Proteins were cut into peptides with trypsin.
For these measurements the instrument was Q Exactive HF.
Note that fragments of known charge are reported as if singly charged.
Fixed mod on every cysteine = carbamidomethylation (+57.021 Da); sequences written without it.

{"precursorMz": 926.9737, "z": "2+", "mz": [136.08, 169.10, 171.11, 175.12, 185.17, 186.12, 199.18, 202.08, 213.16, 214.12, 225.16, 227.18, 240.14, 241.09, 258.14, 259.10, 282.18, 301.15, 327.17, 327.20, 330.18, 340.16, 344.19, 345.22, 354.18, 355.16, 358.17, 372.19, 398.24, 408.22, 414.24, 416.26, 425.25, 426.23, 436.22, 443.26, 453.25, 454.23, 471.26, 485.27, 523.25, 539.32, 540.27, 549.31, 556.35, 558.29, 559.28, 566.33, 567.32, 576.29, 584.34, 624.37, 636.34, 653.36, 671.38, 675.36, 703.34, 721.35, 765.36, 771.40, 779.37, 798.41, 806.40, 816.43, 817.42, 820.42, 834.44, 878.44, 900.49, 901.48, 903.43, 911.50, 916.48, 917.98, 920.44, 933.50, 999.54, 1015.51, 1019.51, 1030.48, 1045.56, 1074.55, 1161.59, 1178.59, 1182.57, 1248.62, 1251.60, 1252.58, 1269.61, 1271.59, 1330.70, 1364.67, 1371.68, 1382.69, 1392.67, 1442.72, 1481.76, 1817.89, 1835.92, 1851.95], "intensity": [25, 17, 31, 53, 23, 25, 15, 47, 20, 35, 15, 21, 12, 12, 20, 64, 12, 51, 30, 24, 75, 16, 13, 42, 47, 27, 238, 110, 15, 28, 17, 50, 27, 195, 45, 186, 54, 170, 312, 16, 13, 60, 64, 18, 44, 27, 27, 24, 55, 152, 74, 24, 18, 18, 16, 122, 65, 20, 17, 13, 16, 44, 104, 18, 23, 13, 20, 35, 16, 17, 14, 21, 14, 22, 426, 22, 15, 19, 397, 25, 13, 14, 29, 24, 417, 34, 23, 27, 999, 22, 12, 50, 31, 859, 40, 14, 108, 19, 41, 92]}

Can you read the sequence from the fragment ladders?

Precursor: m/z 926.9737; charge: 2+; neutral mass: 1851.933 Da.

y ladder, read from the C-terminal end, beginning with water plus a proton (19.018):
y1 175.12: +156.10 = R
y3 345.22: +170.10 = a mass that would fit A + V, or G + L/I
y4 416.26: +71.04 = A
y5 576.29: +160.03 = C(+57.02)
y6 675.36: +99.07 = V
y7 806.40: +131.04 = M
y8 920.44: +114.04 = N
y9 1019.51: +99.07 = V
y10 1182.57: +163.06 = Y
y11 1269.61: +87.04 = S
y12 1382.69: +113.08 = L/I
y13 1481.76: +99.07 = V
Beyond the last y ion, up to the whole peptide (MH+): 371.18 = an unresolved gap

For the b series, read from the N-terminus and start from a proton (1.007):
b2 171.11: +170.10 = a mass that would fit A + V, or G + L/I
b3 258.14: +87.03 = S
b4 372.19: +114.05 = N
b5 471.26: +99.07 = V
b6 584.34: +113.08 = L/I
b8 834.44: +250.10 = a mass that would fit S + Y
b9 933.50: +99.06 = V
b11 1178.59: +245.09 = a mass that would fit M + N

Combined: [170.10 Da]SNVLSYVNMVCA[170.10 Da]R. These steps give only the mass of each gap. Leu and Ile weigh the same, so both are written L.

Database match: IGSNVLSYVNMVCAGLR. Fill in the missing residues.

IG weighs 170.106, for the gap of 170.10.
GL weighs 170.106, for the gap of 170.10.
Calculated mass 1851.934 Da; observed 1851.933 Da.

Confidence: confident, 99%
Peak identities: 175.12 y1; 345.22 y3; 416.26 y4; 576.29 y5; 675.36 y6; 806.40 y7; 920.44 y8; 1019.51 y9; 1182.57 y10; 1269.61 y11; 1382.69 y12; 1481.76 y13; 798.41 y14++; 171.11 b2; 258.14 b3; 372.19 b4; 471.26 b5; 584.34 b6; 834.44 b8; 933.50 b9; 1178.59 b11; 1251.60 y11-H2O; 1252.58 y11-NH3; 1364.67 y12-H2O; 240.14 b3-H2O; 354.18 b4-H2O; 355.16 b4-NH3; 453.25 b5-H2O; 454.23 b5-NH3; 566.33 b6-H2O; 567.32 b6-NH3; 653.36 b7-H2O; 816.43 b8-H2O; 916.48 b9-NH3; 344.19 a4; 443.26 a5; 556.35 a6; 917.98 p-H2O++; 185.17 VL-CO internal; 186.12 NV-CO internal; 202.08 SN internal; 213.16 VL internal; 214.12 NV internal; 241.09 GSN-H2O internal; 259.10 GSN internal; 301.15 SNV internal; 327.20 NVL internal; 358.17 GSNV internal; 136.08 Y immonium